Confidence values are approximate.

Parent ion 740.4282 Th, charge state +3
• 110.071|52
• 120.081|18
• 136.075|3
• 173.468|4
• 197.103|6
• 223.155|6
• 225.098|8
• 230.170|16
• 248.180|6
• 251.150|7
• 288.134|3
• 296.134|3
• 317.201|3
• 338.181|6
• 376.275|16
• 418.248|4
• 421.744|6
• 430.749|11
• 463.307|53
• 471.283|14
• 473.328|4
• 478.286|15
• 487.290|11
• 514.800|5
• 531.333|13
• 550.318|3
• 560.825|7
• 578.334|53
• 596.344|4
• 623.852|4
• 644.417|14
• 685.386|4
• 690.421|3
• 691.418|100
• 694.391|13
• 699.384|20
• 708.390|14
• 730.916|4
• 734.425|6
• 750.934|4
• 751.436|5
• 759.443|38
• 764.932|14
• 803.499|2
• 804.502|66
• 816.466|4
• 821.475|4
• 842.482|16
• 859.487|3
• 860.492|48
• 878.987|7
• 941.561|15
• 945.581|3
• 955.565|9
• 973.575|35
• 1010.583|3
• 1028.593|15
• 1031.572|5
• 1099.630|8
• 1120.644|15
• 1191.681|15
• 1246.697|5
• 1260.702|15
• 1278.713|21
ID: (tmt)-STLIN(deam)TIFASHLIDSK(tmt), secure
Formula: C95[13C]8H169N21[15N]2O30
Monoisotopic mass: 2218.2615 Da
Error: +0.6 ppm
Intensity explained: 87%
Cleavages seen: 15 of 15
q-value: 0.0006
Source protein: Putative GTP binding protein (CTHT_0001700, G0RZ49)
Protein's organism: Chaetomium thermophilum
Residues the ladder does not order: none
Annotation: 691.418 = y4+, 804.502 = y5+, 578.334 = y3+, 463.307 = y2+, 110.071 = imm(H), 860.492 = b6+, 759.443 = b5+, 973.575 = b7+, 1278.713 = b10+, 699.384 = b11-H2O++, 120.081 = imm(F), 842.482 = b6-H2O+, 376.275 = y1+, 230.170 = whole tag, 941.561 = y6+, 1120.644 = b8+, 1260.702 = b10-H2O+, 1028.593 = y7+, 1191.681 = b9+, 471.283 = y6++, 764.932 = b12++, 708.390 = b11++, 644.417 = b4+, 531.333 = b3+, 955.565 = b7-H2O+, 1099.630 = y8+, 225.098 = int(SH), 251.150 = int(HL), 878.987 = b14++, 734.425 = prec-H2O+++, 197.103 = int(SH-CO), 338.181 = int(SHL), 223.155 = y2-H2O++, 1246.697 = y9+, 514.800 = y7++, 418.248 = b2+, 623.852 = y9++, 821.475 = b13++, 730.916 = y11++, 550.318 = y8++, 945.581 = a7+, 296.134 = int(ASH), 1010.583 = y7-H2O+, 317.201 = b1+

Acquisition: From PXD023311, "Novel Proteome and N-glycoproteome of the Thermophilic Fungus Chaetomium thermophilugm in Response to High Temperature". Source species: Thermochaetoides thermophila. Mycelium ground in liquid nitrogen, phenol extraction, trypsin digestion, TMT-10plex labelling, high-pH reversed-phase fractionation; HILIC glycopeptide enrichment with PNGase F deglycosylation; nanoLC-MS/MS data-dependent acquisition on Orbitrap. Sample details: strain: CGMCC 3.17990; material: mycelium; medium: CCM medium; time: 3 days growth; temperature: 30, 50 and 55 °C mixed in one TMT set; fraction: 17. Digest: trypsin. Measured on Q Exactive Plus (HCD).